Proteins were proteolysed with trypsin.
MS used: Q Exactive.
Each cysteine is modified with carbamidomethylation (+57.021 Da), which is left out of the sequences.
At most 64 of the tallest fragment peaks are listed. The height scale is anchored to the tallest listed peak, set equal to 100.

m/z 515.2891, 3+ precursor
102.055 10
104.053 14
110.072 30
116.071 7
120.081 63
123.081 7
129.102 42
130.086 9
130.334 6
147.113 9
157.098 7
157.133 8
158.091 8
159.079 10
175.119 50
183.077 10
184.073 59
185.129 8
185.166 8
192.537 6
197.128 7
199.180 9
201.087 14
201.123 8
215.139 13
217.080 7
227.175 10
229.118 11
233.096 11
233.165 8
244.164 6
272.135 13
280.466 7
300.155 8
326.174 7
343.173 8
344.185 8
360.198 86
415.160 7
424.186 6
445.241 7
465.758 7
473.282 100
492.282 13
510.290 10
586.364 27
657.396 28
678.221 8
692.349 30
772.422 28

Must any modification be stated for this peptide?
No.

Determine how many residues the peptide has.
Peptide length = 14 residues.

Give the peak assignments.
ion	m/z
y1 +R	175.119
y3 +AN	360.198
y4 +L	473.282
y5 +I	586.364
y6 +A	657.396
b2 +EA	201.087
b7	772.422
y1-NH3	158.091
y2-NH3	272.135
y3-NH3	343.173
b2-H2O	183.077
b5-H2O	510.290
a1	102.055
internal AL-CO	157.133
internal AL	185.129
internal LT-H2O	197.128
internal LL-CO	199.180
internal ID-CO	201.123
internal LT	215.139
internal LL	227.175
internal ID	229.118
internal TM	233.096
internal IDA	300.155
imm M	104.053

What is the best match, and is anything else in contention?
EALLTMIDAILANR 0.99

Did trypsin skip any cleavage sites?
No.

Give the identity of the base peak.
m/z 473.282 is assigned as y4, that is, the last 4 residues (LANR), charge 1+.

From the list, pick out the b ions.
b2 and b7.

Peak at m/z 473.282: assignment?
m/z 473.282 corresponds to y4, i.e. the last 4 residues (LANR), charge 1+.